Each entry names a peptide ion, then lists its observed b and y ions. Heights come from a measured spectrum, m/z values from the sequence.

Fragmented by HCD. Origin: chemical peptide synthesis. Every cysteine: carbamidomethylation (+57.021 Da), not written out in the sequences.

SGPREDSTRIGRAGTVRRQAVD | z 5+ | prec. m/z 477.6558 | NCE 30
pico m/z 134.045, int. 31 y1
pico m/z 145.061, int. 10 b2
pico m/z 199.611, int. 2 b4++
pico m/z 233.113, int. 2 y2
pico m/z 398.215, int. 5 b4
pico m/z 422.243, int. 7 y7++
pico m/z 429.241, int. 8 y12+++
pico m/z 438.229, int. 19 b12+++
pico m/z 466.936, int. 12 y13+++
pico m/z 501.278, int. 8 y9++
pico m/z 527.257, int. 17 b5
pico m/z 536.797, int. 21 y10++
pico m/z 588.310, int. 9 y5
pico m/z 642.284, int. 100 b6

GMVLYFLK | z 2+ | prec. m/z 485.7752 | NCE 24
pico m/z 147.113, int. 7 y1
pico m/z 189.069, int. 67 b2
pico m/z 260.197, int. 9 y2
pico m/z 285.668, int. 1 y4++
pico m/z 288.138, int. 33 b3
pico m/z 342.210, int. 1 y5++
pico m/z 391.744, int. 15 y6++
pico m/z 401.222, int. 3 b4
pico m/z 407.265, int. 13 y3
pico m/z 457.264, int. 2 y7++
pico m/z 564.285, int. 1 b5
pico m/z 570.329, int. 57 y4
pico m/z 683.413, int. 93 y5
pico m/z 711.353, int. 1 b6
pico m/z 782.481, int. 100 y6
pico m/z 824.438, int. 1 b7
pico m/z 913.522, int. 1 y7

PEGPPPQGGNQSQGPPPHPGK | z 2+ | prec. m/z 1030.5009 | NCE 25
pico m/z 301.187, int. 17 y3
pico m/z 381.177, int. 5 b4
pico m/z 478.230, int. 3 b5
pico m/z 703.341, int. 7 b7
pico m/z 729.404, int. 7 y7
pico m/z 786.426, int. 7 y8
pico m/z 840.416, int. 11 y17++
pico m/z 880.411, int. 43 b18++
pico m/z 888.942, int. 58 y18++
pico m/z 917.453, int. 100 y19++
pico m/z 957.448, int. 10 b20++
pico m/z 981.974, int. 10 y20++
pico m/z 1274.576, int. 6 b13
pico m/z 1331.597, int. 5 b14
pico m/z 1357.661, int. 10 y14
pico m/z 1582.772, int. 11 y16
pico m/z 1679.825, int. 10 y17
pico m/z 1759.815, int. 12 b18

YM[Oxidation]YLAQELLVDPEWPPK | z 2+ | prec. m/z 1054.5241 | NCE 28
pico m/z 147.113, int. 2 y1
pico m/z 244.166, int. 7 y2
pico m/z 311.106, int. 36 b2
pico m/z 341.218, int. 100 y3
pico m/z 474.169, int. 36 b3
pico m/z 527.298, int. 15 y4
pico m/z 587.253, int. 16 b4
pico m/z 658.291, int. 12 b5
pico m/z 753.393, int. 56 y6
pico m/z 786.349, int. 7 b6
pico m/z 868.420, int. 45 y7
pico m/z 915.392, int. 13 b7
pico m/z 967.488, int. 34 y8
pico m/z 1028.476, int. 14 b8
pico m/z 1080.572, int. 32 y9
pico m/z 1141.560, int. 8 b9
pico m/z 1193.656, int. 23 y10
pico m/z 1240.628, int. 7 b10
pico m/z 1322.699, int. 20 y11
pico m/z 1355.655, int. 2 b11
pico m/z 1450.758, int. 18 y12
pico m/z 1521.795, int. 19 y13
pico m/z 1634.879, int. 2 y14
pico m/z 1797.942, int. 2 y15

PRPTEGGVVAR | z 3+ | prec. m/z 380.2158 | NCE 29
pico m/z 173.116, int. 9 y3++
pico m/z 175.119, int. 42 y1
pico m/z 222.650, int. 6 y4++
pico m/z 246.156, int. 43 y2
pico m/z 254.161, int. 25 b2
pico m/z 291.156, int. 9 b5++
pico m/z 319.666, int. 15 b6++
pico m/z 345.224, int. 100 y3
pico m/z 348.177, int. 12 b7++
pico m/z 443.243, int. 8 y9++
pico m/z 444.293, int. 17 y4
pico m/z 452.262, int. 10 b4
pico m/z 501.314, int. 18 y5
pico m/z 521.294, int. 7 y10++
pico m/z 558.336, int. 37 y6
pico m/z 581.304, int. 12 b5
pico m/z 638.326, int. 9 b6
pico m/z 695.347, int. 52 b7
pico m/z 794.416, int. 10 b8